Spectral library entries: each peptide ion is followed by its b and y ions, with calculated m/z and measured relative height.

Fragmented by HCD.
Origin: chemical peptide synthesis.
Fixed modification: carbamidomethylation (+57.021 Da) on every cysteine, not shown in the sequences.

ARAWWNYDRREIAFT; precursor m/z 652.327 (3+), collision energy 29
120.066 543 y1
267.134 83 y2
446.754 999 y7^2
504.267 83 y8^2
735.860 120 y11^2
864.418 384 y13^2
1063.474 328 b8

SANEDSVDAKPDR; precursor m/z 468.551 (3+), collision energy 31
159.076 718 b2
175.119 328 y1
258.150 46 y4^2
273.119 52 b3
293.669 218 y5^2
351.182 178 y6^2
387.199 924 y3
400.717 196 y7^2
444.233 481 y8^2
501.746 623 y9^2
515.294 173 y4
557.754 160 b11^2
566.267 515 y10^2
586.331 353 y5
615.268 258 b12^2
623.289 999 y11^2
658.807 118 y12^2
701.358 544 y6
800.426 118 y7
887.458 168 y8
1002.485 178 y9

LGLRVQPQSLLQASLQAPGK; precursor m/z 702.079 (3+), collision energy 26
147.113 74 y1
171.113 21 b2
204.134 73 y2
284.197 15 b3
301.187 999 y3
334.216 47 b6^2
372.224 453 y4
382.742 45 b7^2
440.298 36 b4
446.772 254 b8^2
450.251 106 y9^2
490.288 735 b9^2
500.283 217 y5
506.793 108 y10^2
546.830 550 b10^2
603.372 499 b11^2
613.367 212 y6
667.425 981 b6
700.399 781 y7
719.407 186 y14^2
746.436 78 b14^2
771.436 921 y8
802.978 42 b15^2
867.007 87 b16^2
892.536 129 b8
899.495 841 y9
902.526 201 b17^2
979.563 192 b19^2
979.568 192 b9
1012.579 361 y10
1092.652 393 b10
1125.663 49 y11
1205.736 199 b11
1212.695 104 y12
1333.795 27 b12
1404.832 24 b13